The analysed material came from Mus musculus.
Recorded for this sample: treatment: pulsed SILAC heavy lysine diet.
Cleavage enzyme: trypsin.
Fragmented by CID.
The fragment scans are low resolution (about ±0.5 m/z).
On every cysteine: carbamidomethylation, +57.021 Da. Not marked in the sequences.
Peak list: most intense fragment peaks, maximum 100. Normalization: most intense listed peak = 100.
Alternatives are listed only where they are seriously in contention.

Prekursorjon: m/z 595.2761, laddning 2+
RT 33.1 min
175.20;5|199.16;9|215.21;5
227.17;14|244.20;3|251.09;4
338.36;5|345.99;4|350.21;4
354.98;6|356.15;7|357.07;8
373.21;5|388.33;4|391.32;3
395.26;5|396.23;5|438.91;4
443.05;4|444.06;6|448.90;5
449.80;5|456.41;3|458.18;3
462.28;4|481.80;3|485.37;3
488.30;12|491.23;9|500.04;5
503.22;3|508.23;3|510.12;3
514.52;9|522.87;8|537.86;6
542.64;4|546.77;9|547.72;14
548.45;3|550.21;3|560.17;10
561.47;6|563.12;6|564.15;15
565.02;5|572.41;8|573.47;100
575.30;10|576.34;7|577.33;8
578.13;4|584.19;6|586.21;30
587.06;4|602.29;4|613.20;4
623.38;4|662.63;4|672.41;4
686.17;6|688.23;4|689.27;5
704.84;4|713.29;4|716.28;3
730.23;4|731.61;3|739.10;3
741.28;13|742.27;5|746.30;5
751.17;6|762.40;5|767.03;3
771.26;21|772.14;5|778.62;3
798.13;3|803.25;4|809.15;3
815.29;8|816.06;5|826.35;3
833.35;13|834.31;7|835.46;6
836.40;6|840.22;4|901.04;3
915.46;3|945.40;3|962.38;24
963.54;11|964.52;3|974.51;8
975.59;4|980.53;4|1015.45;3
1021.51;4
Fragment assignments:
573.47	y5
560.17	b4
746.30	b6 +GE
356.15	b3-H2O
357.07	b3-NH3
586.21	prec-H2O++
Candidate peptides: {"[Carbamyl]-MAKWGEGDPR": "likely"}
Precursor neutral mass: 1188.538 Da